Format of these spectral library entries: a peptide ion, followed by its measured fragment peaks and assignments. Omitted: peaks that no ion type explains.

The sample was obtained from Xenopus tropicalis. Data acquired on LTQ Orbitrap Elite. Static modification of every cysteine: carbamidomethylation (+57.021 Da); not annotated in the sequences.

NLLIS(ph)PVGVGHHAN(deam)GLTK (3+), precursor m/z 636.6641
147.112; 14 (y_1),
199.180; 11 (int. LL-CO),
200.139; 100 (a_2),
227.175; 5 (int. LL),
228.134; 50 (b_2),
248.161; 14 (y_2),
313.222; 5 (a_3),
323.207; 4 (b_3-H2O),
341.218; 45 (b_3),
418.266; 25 (y_4),
468.238; 4 (y_9++),
533.292; 17 (y_5),
546.283; 17 (y_11++),
595.818; 4 (y_12++),
604.332; 21 (y_6),
644.342; 24 (y_13++),
678.853; 23 (y_14-H3PO4++),
735.396; 23 (y_15-H3PO4++),
741.388; 23 (y_7),
791.934; 6 (y_16-H3PO4++),
917.450; 5 (y_9-H2O),
1073.536; 4 (y_11-H2O),
1091.554; 23 (y_11)
Confidence in the match: 0.99

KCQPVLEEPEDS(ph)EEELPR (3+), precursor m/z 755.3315
175.118; 32 (y_1),
197.127; 8 (int. PV),
199.107; 18 (int. EP-CO),
227.101; 11 (int. EP),
243.134; 17 (int. LE),
255.144; 12 (y_2-NH3),
272.171; 100 (y_2),
342.130; 23 (int. PED),
385.254; 45 (y_3),
417.191; 25 (b_3),
439.254; 10 (int. PVLE),
478.721; 8 (y_8-H3PO4++),
514.298; 32 (y_4),
591.766; 52 (y_10-H3PO4++),
613.312; 34 (b_5),
640.754; 34 (y_10++),
643.337; 31 (y_5),
726.397; 20 (b_6),
772.380; 12 (y_6),
841.412; 20 (y_7-H3PO4),
855.434; 26 (b_7),
956.427; 57 (y_8-H3PO4),
984.487; 40 (b_8),
1085.466; 21 (y_9-H3PO4),
1086.487; 7 (y_9-H3PO4 M+1),
1182.522; 60 (y_10-H3PO4),
1280.513; 17 (y_10),
1281.497; 7 (y_10 M+1)
Confidence in the match: 0.99

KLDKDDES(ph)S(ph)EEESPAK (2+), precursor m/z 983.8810
147.112; 17 (y_1),
218.149; 12 (y_2),
297.192; 20 (y_3-H2O),
315.201; 100 (y_3),
339.201; 11 (b_3-H2O),
357.212; 32 (b_3),
402.234; 65 (y_4),
485.308; 38 (b_4),
531.274; 21 (y_5),
582.322; 24 (b_5-H2O),
600.334; 24 (b_5),
660.318; 14 (y_6),
697.354; 10 (b_6-H2O),
715.363; 38 (b_6),
789.359; 11 (y_7),
844.401; 24 (b_7),
858.381; 11 (y_8-H3PO4),
913.420; 11 (b_8-H3PO4),
934.890; 91 (parent-H3PO4++),
1269.458; 14 (y_11-H3PO4),
1384.471; 11 (y_12-H3PO4)
Confidence in the match: 0.99

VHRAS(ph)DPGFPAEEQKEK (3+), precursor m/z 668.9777
141.102; 13 (int. PA-CO),
147.112; 6 (y_1),
155.081; 9 (int. PG),
169.096; 9 (int. PA),
324.663; 12 (b_6-H3PO4++),
373.651; 7 (b_6++),
401.700; 20 (b_8-H3PO4++),
404.249; 6 (y_3),
450.689; 21 (b_8++),
470.742; 5 (y_8-H2O++),
475.234; 17 (b_9-H3PO4++),
479.743; 65 (y_8++),
524.225; 7 (b_9++),
532.307; 8 (y_4),
533.297; 9 (b_5-H3PO4),
555.241; 6 (int. PAEEQ),
630.312; 14 (y_11++),
648.317; 47 (b_6-H3PO4),
661.349; 12 (y_5),
683.335; 8 (int. PAEEQK),
746.294; 39 (b_6),
790.390; 25 (y_6),
802.393; 20 (b_8-H3PO4),
861.427; 33 (y_7),
900.365; 22 (b_8),
940.468; 7 (y_8-H2O),
949.459; 24 (b_9-H3PO4),
958.479; 100 (y_8),
1019.445; 10 (a_9),
1047.436; 23 (b_9)
Confidence in the match: 0.99